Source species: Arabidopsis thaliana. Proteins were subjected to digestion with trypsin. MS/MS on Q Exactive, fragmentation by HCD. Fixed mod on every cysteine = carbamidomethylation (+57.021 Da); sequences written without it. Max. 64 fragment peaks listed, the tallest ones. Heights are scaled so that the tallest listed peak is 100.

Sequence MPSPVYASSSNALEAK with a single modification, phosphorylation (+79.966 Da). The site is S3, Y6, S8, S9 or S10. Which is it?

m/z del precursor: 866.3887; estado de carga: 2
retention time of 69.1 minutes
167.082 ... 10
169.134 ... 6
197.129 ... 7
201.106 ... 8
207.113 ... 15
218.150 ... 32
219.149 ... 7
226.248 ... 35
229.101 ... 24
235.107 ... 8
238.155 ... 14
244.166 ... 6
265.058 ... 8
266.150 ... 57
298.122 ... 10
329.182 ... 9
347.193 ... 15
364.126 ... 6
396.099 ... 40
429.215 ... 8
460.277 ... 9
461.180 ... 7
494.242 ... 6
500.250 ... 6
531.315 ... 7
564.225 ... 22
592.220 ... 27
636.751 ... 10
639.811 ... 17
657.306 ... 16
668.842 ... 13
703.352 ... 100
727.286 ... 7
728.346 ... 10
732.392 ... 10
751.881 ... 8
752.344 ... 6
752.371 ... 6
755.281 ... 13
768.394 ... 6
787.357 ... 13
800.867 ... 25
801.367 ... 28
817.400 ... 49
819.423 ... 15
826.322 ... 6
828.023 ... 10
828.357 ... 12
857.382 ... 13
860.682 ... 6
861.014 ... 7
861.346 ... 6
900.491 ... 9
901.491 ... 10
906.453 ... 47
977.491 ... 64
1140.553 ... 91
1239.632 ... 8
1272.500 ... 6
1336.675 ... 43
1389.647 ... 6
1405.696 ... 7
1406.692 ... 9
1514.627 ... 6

What is seen for b(3) at 396.099, y(11) at 1140.553 and y(13) at 1336.675 fits S3 and does not fit Y6. Ion evidence (y(9) at 906.453, y(10) at 977.491 and y(11) at 1140.553) fits S3, not S8. S3 accounts for y(9) at 906.453, y(10) at 977.491 and y(11) at 1140.553, which S9 cannot do. The site is S3, that is, MPS(ph)PVYASSSNALEAK.

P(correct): 0.99
Fragment matches: 703.352 is y(14)-98^2, 1140.553 is y(11), 977.491 is y(10), 817.400 is precursor-98^2, 906.453 is y(9), 1336.675 is y(13), 396.099 is b(3), 218.150 is y(2), 801.367 is y(15)^2 iso1, 592.220 is b(5), 800.867 is y(15)^2, 229.101 is b(2), 564.225 is a(5), 657.306 is b(6)-98, 819.423 is y(8), 347.193 is y(3), 207.113 is int. YA-28, 668.842 is y(13)^2, 857.382 is precursor-18^2, 755.281 is b(6), 732.392 is y(7), 728.346 is b(7)-98, 298.122 is b(3)-98, 460.277 is y(4), 1406.692 is y(14)-98 iso1, 329.182 is y(3)-18, 265.058 is int. PS(ph), 751.881 is y(15)-98^2, 235.107 is int. YA, 1239.632 is y(12), 201.106 is a(2), 727.286 is a(6), 531.315 is y(5), 1405.696 is y(14)-98, 197.129 is int. PV, 461.180 is int. PS(ph)PV, 752.344 is y(14)^2, 1514.627 is b(14), 364.126 is int. S(ph)PV, 826.322 is b(7), 1272.500 is b(12), 494.242 is b(5)-98, 169.134 is int. PV-28